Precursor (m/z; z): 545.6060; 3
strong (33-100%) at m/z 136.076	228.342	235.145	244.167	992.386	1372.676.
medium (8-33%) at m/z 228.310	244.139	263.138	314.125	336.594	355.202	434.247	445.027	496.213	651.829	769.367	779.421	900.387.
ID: VYAGAEHQHAAQQPK [60%]
Neutral mass: 1633.796 Da
What each peak is: 244.17 -> y2; 779.42 -> y7; 1372.68 -> y13; 263.14 -> b2; 355.20 -> y3-NH3; 235.15 -> a2; 136.08 -> Y immonium

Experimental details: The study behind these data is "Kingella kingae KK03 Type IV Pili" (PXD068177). Organism(s): Kingella kingae PYKK081. Experimental condition: strain: KK03; genotype: wild type; material: purified type IV pili; medium: chocolate agar. Digest: trypsin. Run on Orbitrap Exploris 480.